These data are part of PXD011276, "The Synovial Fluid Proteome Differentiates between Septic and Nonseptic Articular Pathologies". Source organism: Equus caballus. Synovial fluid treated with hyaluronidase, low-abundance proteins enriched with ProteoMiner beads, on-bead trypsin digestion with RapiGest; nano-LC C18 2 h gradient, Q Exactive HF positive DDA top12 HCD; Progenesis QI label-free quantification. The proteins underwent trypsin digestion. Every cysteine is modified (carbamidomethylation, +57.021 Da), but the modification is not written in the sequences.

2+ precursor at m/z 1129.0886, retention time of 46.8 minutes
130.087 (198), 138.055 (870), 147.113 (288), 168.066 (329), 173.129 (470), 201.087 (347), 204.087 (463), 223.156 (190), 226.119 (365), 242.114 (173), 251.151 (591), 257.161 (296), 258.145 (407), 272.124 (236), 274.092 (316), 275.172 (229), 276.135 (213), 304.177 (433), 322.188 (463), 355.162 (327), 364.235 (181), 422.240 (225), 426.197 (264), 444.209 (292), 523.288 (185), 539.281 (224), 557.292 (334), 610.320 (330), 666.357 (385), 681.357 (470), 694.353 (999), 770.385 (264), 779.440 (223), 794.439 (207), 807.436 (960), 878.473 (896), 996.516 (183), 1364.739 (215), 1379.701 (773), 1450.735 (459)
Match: AEATALHLAPQGTAMIASTFQK - very high, 99%
Formula: C99H161N27O31S
Monoisotopic mass: 2256.1573 Da
Precursor mass error: +2.4 ppm
Measured neutral mass: 2256.163 Da
Order not shown by the fragments: A1-E2, T4-A5, P10-T13, A14-M15
Fragment assignments:
130.087,y1-17
147.113,y1
201.087,b2
223.156,int. LH-28
226.119,int. PQ
251.151,int. LH
257.161,y2-18
258.145,y2-17
272.124,b3
275.172,y2
276.135,int. FQ
322.188,int. ALH
355.162,b4-18
364.235,int. LHL
422.240,y3
426.197,b5-18
444.209,b5
523.288,y4
539.281,b6-18
557.292,b6
610.320,y5
666.357,a7
681.357,y6
694.353,b7
779.440,a8
794.439,y7
807.436,b8
878.473,b9
996.516,y9
1379.701,y13
1450.735,y14